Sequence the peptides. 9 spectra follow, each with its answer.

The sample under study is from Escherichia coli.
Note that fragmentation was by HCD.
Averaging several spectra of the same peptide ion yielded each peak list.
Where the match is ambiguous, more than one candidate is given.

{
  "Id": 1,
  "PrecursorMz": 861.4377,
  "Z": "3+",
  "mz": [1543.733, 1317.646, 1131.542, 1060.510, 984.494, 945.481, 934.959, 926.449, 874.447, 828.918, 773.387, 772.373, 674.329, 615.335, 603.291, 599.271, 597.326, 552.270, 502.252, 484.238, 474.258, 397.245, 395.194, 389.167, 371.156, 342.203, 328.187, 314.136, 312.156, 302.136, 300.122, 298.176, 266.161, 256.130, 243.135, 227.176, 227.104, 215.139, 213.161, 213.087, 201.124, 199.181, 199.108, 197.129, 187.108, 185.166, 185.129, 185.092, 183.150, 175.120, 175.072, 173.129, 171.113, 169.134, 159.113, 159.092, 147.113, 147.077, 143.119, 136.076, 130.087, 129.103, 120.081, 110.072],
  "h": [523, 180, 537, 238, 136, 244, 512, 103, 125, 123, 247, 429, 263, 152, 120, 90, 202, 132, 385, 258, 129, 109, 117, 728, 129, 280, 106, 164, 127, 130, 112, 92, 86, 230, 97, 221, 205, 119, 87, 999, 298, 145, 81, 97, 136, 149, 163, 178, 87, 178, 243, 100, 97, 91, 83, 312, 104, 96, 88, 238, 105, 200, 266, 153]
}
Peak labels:
603.291 → y4
674.329 → y5
773.387 → y6
874.447 → y7
945.481 → y8
1060.510 → y9
1131.542 → y10
1317.646 → y12
1543.733 → y14
772.373 → y14 2+
828.918 → y15 2+
934.959 → y17 2+
984.494 → y18 2+
175.072 → b2
389.167 → b4
502.252 → b5
615.335 → b6
256.130 → b3-H2O
371.156 → b4-H2O
484.238 → b5-H2O
597.326 → b6-H2O
147.077 → a2
474.258 → a5
143.119 → VA-CO internal
159.113 → SV-CO internal
169.134 → VP-CO internal
171.113 → VA internal
173.129 → TV-CO internal
185.092 → PD-CO internal
185.166 → LV-CO internal
187.108 → SV internal
197.129 → VP internal
199.108 → PE-CO internal
199.181 → IL-CO internal
201.124 → TV internal
213.087 → PD internal
213.161 → LV internal
227.104 → PE internal
227.176 → IL internal
302.136 → SVD internal
312.156 → VPD internal
314.136 → PES internal
328.187 → VDI internal
342.203 → DIL internal
552.270 → PDLPE internal
599.271 → PESVAD internal
110.072 → imm(H)
159.092 → imm(W)
Best candidate: SSVDILVPDLPESVADATVATWHK(+31.99)
Confidence: 98%
Molecular formula: C114H180N28O40

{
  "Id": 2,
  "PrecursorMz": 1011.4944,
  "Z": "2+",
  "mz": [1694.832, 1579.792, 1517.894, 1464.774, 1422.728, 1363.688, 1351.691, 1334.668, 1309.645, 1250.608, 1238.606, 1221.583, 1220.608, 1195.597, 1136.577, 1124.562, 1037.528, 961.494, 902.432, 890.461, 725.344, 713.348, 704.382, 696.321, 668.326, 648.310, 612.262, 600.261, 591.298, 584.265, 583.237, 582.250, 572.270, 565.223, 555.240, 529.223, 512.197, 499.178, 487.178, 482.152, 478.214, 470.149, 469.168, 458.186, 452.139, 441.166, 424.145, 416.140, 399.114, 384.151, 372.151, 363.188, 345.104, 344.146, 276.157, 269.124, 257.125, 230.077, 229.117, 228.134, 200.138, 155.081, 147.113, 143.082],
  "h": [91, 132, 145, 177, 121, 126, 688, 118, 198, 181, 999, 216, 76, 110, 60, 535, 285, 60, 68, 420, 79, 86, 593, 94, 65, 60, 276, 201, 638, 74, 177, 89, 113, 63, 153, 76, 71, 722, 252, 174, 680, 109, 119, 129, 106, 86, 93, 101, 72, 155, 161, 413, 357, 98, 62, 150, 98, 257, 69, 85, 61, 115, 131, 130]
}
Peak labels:
147.113 → y1
276.157 → y2
363.188 → y3
478.214 → y4
591.298 → y5
704.382 → y6
890.461 → y7
1037.528 → y8
1124.562 → y9
1238.606 → y10
1351.691 → y11
1464.774 → y12
1579.792 → y13
1694.832 → y14
143.082 → b1
1221.583 → y10-NH3
1334.668 → y11-NH3
200.138 → LN-CO internal
228.134 → LN internal
229.117 → DL internal
230.077 → ND internal
344.146 → DDL internal
345.104 → NDD internal
416.140 → ANDD internal
458.186 → NDDL internal
Best candidate: (+71.04)-AANDDLLNSFWLLDSEK
Confidence: 99%
Molecular formula: C90H136N22O31

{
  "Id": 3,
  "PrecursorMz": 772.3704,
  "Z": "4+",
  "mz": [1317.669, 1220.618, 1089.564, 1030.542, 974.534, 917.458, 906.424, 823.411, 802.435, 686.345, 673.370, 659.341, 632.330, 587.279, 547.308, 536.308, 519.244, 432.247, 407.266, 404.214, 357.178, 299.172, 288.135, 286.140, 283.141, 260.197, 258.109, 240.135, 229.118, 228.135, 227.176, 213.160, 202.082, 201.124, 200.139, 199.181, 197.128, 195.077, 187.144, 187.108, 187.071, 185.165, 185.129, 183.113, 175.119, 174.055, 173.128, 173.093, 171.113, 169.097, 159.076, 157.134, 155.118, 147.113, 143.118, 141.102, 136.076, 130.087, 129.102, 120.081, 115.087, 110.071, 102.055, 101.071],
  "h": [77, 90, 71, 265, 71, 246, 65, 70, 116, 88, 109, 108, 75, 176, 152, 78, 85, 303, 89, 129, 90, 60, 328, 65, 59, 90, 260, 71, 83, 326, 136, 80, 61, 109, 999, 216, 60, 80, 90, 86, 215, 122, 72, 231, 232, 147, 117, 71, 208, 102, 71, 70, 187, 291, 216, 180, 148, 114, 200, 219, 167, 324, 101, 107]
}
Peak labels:
147.113 → y1
260.197 → y2
407.266 → y3
536.308 → y4
673.370 → y5
974.534 → y8
1089.564 → y9
228.135 → b2
299.172 → b3
906.424 → b9
129.102 → y1-H2O
130.087 → y1-NH3
200.139 → a2
101.071 → imm(Q)
102.055 → imm(E)
110.071 → imm(H)
120.081 → imm(F)
Best candidate: NIADAVNSVLTDTIADM(+15.99)SQDTSIHEFIK + a sodium ion in place of a proton (+21.982 Da) (site open)
Confidence: 90%

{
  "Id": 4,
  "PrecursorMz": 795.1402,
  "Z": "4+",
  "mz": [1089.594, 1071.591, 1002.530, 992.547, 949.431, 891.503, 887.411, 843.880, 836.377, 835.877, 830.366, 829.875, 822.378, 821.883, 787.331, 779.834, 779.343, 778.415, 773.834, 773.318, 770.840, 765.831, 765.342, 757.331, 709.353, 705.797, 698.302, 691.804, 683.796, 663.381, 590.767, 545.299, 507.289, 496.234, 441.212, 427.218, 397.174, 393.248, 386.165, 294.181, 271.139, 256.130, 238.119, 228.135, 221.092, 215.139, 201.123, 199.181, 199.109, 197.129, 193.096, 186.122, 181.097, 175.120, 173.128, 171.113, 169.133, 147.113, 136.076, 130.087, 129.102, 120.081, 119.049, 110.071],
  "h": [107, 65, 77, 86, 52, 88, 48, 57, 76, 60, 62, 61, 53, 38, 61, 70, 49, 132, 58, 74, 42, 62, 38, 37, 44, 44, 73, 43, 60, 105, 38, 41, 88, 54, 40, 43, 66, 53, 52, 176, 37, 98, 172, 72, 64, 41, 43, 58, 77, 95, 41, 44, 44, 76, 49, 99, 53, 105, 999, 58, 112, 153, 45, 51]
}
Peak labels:
147.113 → y1
294.181 → y2
393.248 → y3
197.129 → y3 2+
507.289 → y4
663.381 → y6
778.415 → y7
891.503 → y8
992.547 → y9
1089.594 → y10
545.299 → y10 2+
221.092 → b2
129.102 → y1-H2O
130.087 → y1-NH3
1071.591 → y10-H2O
949.431 → b9-H2O
193.096 → a2
171.113 → GL internal
181.097 → PT-H2O internal
199.109 → PT internal
215.139 → TL internal
238.119 → PGT-H2O internal
256.130 → PGT internal
271.139 → GVN internal
386.165 → DGVN internal
427.218 → PTLD internal
120.081 → imm(F)
136.076 → imm(Y)
Best candidate: YGLETANPVGPDGTYLPGTYPTLDGVNVFK, carrying a sodium ion in place of a proton (+21.982 Da) at an undetermined site
Confidence: 90%

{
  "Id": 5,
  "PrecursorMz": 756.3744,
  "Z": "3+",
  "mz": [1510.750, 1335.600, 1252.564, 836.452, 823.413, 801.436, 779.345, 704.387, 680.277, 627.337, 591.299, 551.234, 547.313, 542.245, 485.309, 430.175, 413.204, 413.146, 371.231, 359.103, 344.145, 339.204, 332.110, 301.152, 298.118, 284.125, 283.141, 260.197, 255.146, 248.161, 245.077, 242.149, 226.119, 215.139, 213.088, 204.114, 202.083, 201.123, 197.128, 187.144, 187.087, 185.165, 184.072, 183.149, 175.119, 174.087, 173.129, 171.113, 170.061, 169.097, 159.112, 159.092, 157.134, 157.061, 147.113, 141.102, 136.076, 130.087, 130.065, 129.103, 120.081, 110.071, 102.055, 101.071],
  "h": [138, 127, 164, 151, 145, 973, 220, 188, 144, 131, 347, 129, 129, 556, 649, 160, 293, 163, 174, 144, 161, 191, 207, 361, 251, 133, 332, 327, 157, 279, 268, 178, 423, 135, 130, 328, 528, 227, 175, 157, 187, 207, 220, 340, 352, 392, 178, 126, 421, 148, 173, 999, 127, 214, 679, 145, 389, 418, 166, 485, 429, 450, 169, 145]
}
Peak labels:
147.113 → y1
260.197 → y2
591.299 → y5
704.387 → y6
801.436 → y7
1510.750 → y13
202.083 → b2
301.152 → b3
1252.564 → b11
129.103 → y1-H2O
130.087 → y1-NH3
371.231 → y3-H2O
184.072 → b2-H2O
283.141 → b3-H2O
284.125 → b3-NH3
1335.600 → b12-H2O
174.087 → a2
332.110 → SDE internal
344.145 → DEV internal
413.204 → PLSD internal
542.245 → PLSDE internal
102.055 → imm(E)
Best candidate: NSVIDEVVVC(+57.02)DTIPLSDEIK with a sodium ion in place of a proton (+21.982 Da) (unlocalised)
Confidence: 90%

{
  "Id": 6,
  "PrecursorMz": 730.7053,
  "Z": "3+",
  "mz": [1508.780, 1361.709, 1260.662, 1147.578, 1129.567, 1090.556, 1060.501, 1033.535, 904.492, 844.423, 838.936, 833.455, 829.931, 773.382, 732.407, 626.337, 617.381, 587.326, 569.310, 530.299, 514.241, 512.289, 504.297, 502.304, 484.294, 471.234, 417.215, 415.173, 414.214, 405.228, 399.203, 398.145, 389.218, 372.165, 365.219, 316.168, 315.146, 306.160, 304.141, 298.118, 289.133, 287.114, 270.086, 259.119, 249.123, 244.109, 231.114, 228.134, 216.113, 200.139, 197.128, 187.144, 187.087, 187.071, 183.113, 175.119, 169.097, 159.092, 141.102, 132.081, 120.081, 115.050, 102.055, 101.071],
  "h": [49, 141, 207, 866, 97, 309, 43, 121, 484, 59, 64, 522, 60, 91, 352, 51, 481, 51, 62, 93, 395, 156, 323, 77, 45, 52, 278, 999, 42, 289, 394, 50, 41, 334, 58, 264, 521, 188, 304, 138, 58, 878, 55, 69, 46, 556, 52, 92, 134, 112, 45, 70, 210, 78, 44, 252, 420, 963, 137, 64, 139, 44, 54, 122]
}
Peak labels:
175.119 → y1
306.160 → y2
405.228 → y3
504.297 → y4
617.381 → y5
732.407 → y6
833.455 → y7
904.492 → y8
1033.535 → y9
1090.556 → y10
1147.578 → y11
1260.662 → y12
1361.709 → y13
1508.780 → y14
838.936 → y16 2+
287.114 → b2
415.173 → b3
514.241 → b4
289.133 → y2-NH3
1129.567 → y11-H2O
829.931 → y16-H2O 2+
398.145 → b3-NH3
259.119 → a2
115.050 → GG internal
141.102 → PA-CO internal
169.097 → PA internal
187.071 → GE internal
197.128 → VP internal
200.139 → QV-CO internal
228.134 → QV internal
231.114 → VM internal
249.123 → FT internal
315.146 → WQ internal
316.168 → PAF internal
414.214 → WQV internal
417.215 → PAFT internal
530.299 → PAFTL internal
587.326 → PAFTLG internal
101.071 → imm(Q)
102.055 → imm(E)
120.081 → imm(F)
159.092 → imm(W)
Best candidate: (+43.01)-GWQVPAFTLGGEATDIVVMR
Confidence: 99%
Molecular formula: C98H152N26O29S

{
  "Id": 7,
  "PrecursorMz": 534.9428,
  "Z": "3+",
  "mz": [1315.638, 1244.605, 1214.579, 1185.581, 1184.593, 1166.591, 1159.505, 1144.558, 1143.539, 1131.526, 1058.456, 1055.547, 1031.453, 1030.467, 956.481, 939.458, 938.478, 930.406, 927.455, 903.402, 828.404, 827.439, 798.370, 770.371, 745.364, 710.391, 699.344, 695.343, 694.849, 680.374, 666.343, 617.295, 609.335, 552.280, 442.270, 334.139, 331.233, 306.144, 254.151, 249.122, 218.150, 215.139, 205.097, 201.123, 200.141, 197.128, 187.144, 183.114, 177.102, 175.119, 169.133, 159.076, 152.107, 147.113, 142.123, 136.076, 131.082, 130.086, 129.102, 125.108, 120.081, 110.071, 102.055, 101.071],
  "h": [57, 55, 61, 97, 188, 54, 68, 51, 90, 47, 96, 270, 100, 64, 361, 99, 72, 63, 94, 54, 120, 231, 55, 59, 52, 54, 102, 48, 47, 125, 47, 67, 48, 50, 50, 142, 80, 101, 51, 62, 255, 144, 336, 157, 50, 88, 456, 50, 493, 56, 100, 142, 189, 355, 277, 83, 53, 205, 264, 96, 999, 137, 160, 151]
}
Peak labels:
609.335 → y5
680.374 → y6
827.439 → y7
956.481 → y8
1055.547 → y9
1184.593 → y10
666.343 → y11 2+
694.849 → y12 2+
745.364 → y13 2+
215.139 → b2
938.478 → y8-H2O
939.458 → y8-NH3
1166.591 → y10-H2O
197.128 → b2-H2O
254.151 → b3-H2O
187.144 → a2
306.144 → TGF internal
334.139 → GFE internal
101.071 → imm(Q)
102.055 → imm(E)
120.081 → imm(F)
695.343 → y12 2+ iso1
1185.581 → y10 iso1
Best candidate: LTGFEVEFAQQLAK, carrying a sodium ion in place of a proton (+21.982 Da) at an undetermined site
Confidence: 99%

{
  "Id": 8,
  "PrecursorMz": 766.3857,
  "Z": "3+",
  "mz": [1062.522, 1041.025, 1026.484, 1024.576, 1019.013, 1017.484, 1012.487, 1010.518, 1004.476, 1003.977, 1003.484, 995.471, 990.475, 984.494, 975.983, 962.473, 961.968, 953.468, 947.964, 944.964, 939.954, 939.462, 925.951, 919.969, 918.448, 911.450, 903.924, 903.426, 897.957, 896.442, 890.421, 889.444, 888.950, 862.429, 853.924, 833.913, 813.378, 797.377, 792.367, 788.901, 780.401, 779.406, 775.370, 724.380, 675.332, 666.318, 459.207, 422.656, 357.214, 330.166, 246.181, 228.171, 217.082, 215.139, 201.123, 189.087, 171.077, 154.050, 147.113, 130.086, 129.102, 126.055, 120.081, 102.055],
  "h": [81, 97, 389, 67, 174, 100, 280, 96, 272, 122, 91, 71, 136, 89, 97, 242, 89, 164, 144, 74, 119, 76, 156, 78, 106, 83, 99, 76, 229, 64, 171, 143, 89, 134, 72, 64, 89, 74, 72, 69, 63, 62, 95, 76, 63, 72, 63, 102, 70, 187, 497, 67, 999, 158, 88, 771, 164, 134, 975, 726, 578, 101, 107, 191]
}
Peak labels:
147.113 → y1
246.181 → y2
919.969 → y16 2+
984.494 → y17 2+
1041.025 → y18 2+
217.082 → b2
330.166 → b3
459.207 → b4
813.378 → b14 2+
961.968 → b17 2+
1026.484 → b18 2+
129.102 → y1-H2O
130.086 → y1-NH3
228.171 → y2-H2O
357.214 → y3-H2O
1024.576 → y9-NH3
911.450 → y16-NH3 2+
975.983 → y17-NH3 2+
903.426 → b16-H2O 2+
903.924 → b16-NH3 2+
953.468 → b17-NH3 2+
1017.484 → b18-H2O 2+
189.087 → a2
201.123 → TV internal
102.055 → imm(E)
120.081 → imm(F)
Best candidate: SELEAFEVALENVRPTVEVK and a potassium ion in place of a proton (+37.956 Da), position not fixed by the fragments
Confidence: 90%

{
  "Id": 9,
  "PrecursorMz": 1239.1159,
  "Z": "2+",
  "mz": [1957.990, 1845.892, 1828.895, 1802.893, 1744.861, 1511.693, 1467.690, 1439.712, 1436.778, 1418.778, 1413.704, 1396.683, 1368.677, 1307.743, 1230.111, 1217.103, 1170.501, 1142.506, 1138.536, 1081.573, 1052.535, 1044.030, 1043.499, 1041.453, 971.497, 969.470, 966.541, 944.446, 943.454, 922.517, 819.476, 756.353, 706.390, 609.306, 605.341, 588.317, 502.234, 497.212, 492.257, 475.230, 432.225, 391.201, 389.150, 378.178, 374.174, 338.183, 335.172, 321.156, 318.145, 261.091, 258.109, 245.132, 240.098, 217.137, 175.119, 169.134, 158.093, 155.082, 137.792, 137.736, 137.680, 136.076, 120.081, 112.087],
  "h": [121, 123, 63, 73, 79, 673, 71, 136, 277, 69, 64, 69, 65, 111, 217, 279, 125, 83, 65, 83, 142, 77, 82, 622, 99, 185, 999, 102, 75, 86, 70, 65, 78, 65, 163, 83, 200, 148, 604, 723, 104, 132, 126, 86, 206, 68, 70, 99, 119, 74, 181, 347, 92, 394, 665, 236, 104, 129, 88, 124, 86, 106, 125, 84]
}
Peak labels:
175.119 → y1
338.183 → y2
492.257 → y4
605.341 → y5
706.390 → y6
819.476 → y7
966.541 → y8
1081.573 → y9
1307.743 → y11
1436.778 → y12
1052.535 → y18 2+
245.132 → b2
374.174 → b3
502.234 → b4
1041.453 → b9
1170.501 → b10
1511.693 → b13
158.093 → y1-NH3
321.156 → y2-NH3
378.178 → y3-NH3
475.230 → y4-NH3
588.317 → y5-NH3
1418.778 → y12-H2O
1845.892 → y16-NH3
1957.990 → y17-H2O
1044.030 → y18-NH3 2+
217.137 → a2
1142.506 → a10
1230.111 → precursor-H2O 2+
155.082 → PG internal
240.098 → EQ-H2O internal
258.109 → EQ internal
261.091 → ME internal
318.145 → PGY internal
389.150 → MEQ internal
112.087 → imm(R-NH3)
120.081 → imm(F)
136.076 → imm(Y)
Best candidate: LMEQITTSDELIDFLTLPGYR with a sodium ion in place of a proton (+21.982 Da) (unlocalised)
Confidence: 99%